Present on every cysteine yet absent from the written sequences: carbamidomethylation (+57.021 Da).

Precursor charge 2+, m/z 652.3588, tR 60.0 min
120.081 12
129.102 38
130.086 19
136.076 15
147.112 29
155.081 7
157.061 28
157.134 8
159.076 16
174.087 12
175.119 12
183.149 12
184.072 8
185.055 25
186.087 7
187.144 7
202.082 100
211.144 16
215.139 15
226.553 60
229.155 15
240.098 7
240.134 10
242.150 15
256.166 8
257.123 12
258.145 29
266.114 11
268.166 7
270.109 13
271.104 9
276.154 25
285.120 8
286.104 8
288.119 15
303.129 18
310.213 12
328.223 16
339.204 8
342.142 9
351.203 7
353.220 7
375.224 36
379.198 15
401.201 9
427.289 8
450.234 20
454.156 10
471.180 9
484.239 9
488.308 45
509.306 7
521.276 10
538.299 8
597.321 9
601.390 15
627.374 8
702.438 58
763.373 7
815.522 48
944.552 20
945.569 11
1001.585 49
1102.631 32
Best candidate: SNTGEITILVEK
Confidence in the match: confident
Mods: none
Precursor mass error: -0.0 ppm
Share of listed intensity explained: 63%
Cleavages seen: 9 of 11
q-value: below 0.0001
Precursor neutral mass: 1302.703 Da
Order not fixed by the main ion series: S1-N2, G4-E5
Peak annotations:
120.081 12 none
129.102 38 y1-H2O
130.086 19 y1-NH3
136.076 15 none
147.112 29 y1
155.081 7 none
157.061 28 none
157.134 8 none
159.076 16 int. TG
174.087 12 a2
175.119 12 none
183.149 12 none
184.072 8 b2-H2O
185.055 25 b2-NH3
186.087 7 none
187.144 7 int. IT-CO
202.082 100 b2
211.144 16 none
215.139 15 int. IT
226.553 60 none
229.155 15 none
240.098 7 none
240.134 10 none
242.150 15 none
256.166 8 none
257.123 12 none
258.145 29 y2-H2O
266.114 11 none
268.166 7 none
270.109 13 int. TGE-H2O
271.104 9 none
276.154 25 y2
285.120 8 b3-H2O
286.104 8 b3-NH3
288.119 15 int. TGE
303.129 18 b3
310.213 12 int. ITI-H2O
328.223 16 int. ITI
339.204 8 none
342.142 9 b4-H2O
351.203 7 none
353.220 7 none
375.224 36 y3
379.198 15 none
401.201 9 int. TGEI
427.289 8 int. TILV
450.234 20 none
454.156 10 none
471.180 9 b5-H2O
484.239 9 none
488.308 45 y4
509.306 7 none
521.276 10 none
538.299 8 none
597.321 9 none
601.390 15 y5
627.374 8 none
702.438 58 y6
763.373 7 none
815.522 48 y7
944.552 20 none
945.569 11 none
1001.585 49 y9
1102.631 32 y10

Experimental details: Source species: Fervidobacterium pennivorans DSM 9078. enzyme=trypsin. MS/MS acquired on Orbitrap Exploris 480.